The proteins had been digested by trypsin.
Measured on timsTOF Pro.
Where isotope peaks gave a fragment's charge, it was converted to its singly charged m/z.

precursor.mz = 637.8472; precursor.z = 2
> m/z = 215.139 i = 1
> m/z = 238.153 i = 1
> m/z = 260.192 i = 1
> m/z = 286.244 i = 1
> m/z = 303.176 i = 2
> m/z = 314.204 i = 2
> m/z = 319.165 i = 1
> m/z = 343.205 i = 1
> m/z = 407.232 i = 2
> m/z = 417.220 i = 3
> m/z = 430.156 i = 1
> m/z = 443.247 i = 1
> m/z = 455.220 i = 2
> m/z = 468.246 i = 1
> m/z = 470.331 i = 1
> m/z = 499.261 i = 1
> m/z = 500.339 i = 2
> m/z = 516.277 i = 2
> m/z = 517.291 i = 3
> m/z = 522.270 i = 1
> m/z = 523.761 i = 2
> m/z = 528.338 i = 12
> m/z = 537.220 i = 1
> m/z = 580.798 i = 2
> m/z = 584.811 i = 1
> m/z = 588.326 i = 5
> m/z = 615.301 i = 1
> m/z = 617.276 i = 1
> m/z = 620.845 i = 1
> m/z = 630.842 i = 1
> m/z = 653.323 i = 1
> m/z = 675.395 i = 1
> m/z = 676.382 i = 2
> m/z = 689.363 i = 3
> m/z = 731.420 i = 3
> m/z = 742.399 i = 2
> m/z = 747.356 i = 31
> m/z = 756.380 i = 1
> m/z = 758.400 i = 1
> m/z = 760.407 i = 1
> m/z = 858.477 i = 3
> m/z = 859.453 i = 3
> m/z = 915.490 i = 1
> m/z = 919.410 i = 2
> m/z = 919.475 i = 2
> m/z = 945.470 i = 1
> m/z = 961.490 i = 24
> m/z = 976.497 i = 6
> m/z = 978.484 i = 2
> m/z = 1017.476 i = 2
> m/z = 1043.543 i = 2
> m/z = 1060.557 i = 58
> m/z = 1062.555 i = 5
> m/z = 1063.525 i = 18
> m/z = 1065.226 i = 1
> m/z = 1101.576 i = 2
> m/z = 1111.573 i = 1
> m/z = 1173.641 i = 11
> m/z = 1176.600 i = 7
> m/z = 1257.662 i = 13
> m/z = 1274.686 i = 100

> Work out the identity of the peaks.
y(2) 303.176
y(3) 417.220
y(6) 747.356
y(7) 961.490
y(8) 1060.557
y(9) 1173.641
b(2) 215.139
b(3) 314.204
b(4) 528.338
b(7) 858.477
y(4)-NH3 499.261
y(8)-NH3 2+ 522.270
prec 1274.686

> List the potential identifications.
TIVK(+86.04)C(+57.02)AVNQR
Certainty: 0.90
Lower-ranked matches: nothing close